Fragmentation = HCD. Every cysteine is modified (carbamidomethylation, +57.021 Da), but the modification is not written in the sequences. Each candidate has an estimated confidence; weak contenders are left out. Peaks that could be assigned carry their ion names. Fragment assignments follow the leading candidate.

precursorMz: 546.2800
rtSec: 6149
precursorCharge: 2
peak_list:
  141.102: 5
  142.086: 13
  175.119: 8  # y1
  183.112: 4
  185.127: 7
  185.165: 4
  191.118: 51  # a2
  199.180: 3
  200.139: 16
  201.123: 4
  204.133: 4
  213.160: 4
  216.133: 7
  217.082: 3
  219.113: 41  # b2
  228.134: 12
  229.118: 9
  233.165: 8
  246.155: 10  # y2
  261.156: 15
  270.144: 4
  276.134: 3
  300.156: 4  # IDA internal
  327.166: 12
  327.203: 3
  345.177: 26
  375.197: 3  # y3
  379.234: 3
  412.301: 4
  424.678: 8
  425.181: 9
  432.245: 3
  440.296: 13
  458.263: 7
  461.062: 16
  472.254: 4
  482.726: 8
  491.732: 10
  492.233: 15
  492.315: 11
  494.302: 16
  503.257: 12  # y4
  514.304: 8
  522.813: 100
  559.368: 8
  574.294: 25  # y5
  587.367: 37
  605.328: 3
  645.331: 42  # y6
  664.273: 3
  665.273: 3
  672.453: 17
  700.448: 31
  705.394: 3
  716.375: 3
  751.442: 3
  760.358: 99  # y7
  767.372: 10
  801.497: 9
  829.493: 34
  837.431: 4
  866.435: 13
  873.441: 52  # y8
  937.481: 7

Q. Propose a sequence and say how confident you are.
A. AFIDAAQEAR - 99%

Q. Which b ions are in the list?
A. b2.

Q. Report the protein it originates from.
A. Glucosidase 2 subunit beta (PRKCSH, P14314), residues 365 to 374.